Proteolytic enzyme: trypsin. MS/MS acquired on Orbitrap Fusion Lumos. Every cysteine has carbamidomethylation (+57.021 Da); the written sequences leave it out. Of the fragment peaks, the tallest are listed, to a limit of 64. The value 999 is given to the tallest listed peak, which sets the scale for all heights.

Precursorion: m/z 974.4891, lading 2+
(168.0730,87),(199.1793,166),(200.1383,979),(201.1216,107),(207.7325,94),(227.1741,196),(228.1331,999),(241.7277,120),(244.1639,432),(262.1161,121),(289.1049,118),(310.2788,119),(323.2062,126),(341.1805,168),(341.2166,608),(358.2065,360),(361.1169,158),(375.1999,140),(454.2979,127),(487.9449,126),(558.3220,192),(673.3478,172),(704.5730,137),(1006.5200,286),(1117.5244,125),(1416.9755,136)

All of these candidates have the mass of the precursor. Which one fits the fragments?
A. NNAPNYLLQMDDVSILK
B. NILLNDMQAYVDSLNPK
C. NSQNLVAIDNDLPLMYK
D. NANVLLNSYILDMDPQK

It is B, NILLNDMQAYVDSLNPK.

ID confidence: confident
Marked peaks: y2+ at 244.1639, y3+ at 358.2065, y5+ at 558.3220, y6+ at 673.3478, y9+ at 1006.5200, b2+ at 228.1331, b3+ at 341.2166, b4+ at 454.2979, y3-NH3+ at 341.1805, b3-H2O+ at 323.2062, a2+ at 200.1383, int. IL-CO at 199.1793, int. SL at 201.1216, int. IL at 227.1741, int. NDM at 361.1169